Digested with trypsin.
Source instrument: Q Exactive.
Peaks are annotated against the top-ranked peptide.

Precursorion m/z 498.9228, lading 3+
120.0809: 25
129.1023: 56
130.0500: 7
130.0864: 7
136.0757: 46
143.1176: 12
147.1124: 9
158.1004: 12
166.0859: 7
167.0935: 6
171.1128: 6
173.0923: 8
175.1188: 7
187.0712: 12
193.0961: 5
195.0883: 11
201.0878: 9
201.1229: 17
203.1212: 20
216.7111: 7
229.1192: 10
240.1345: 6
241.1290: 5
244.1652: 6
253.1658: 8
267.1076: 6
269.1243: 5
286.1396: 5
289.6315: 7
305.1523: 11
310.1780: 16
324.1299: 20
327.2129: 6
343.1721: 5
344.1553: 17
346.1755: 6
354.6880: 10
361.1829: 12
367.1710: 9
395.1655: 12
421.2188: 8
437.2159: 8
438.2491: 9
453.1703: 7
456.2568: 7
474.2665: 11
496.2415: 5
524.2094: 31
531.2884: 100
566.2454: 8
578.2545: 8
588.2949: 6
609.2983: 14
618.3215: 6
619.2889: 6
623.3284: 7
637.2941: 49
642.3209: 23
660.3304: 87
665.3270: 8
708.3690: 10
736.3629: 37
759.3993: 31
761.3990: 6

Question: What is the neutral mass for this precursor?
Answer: Neutral mass: 1493.747 Da; formula: (m/z − 1.00728) × 3.

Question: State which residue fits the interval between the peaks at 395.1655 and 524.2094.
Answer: The residue mass of glutamate (E) is 129.0426, which matches the gap of 129.0439.

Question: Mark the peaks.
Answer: 361.1829 y3 +REG | 474.2665 y4 +L | 531.2884 y5 +G | 660.3304 y6 +E | 759.3993 y7 +V | 201.0878 b2 +AE | 395.1655 b4 +GH | 524.2094 b5 +E | 637.2941 b6 +L | 736.3629 b7 +V | 187.0712 y2-H2O | 343.1721 y3-H2O | 344.1553 y3-NH3 | 456.2568 y4-H2O | 642.3209 y6-H2O | 619.2889 b6-H2O | 173.0923 a2 | 367.1710 a4 | 609.2983 a6 | 708.3690 a7 | 143.1176 int. GL-CO | 167.0935 int. GH-CO | 171.1128 int. GL | 195.0883 int. GH | 201.1229 int. VE-CO | 229.1192 int. VE | 267.1076 int. HE | 286.1396 int. VEG | 324.1299 int. EGH | 327.2129 int. GLR | 437.2159 int. GHEL | 453.1703 int. EGHE

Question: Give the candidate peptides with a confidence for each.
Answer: AEGHELVVEGLREG
Estimated confidence: 99%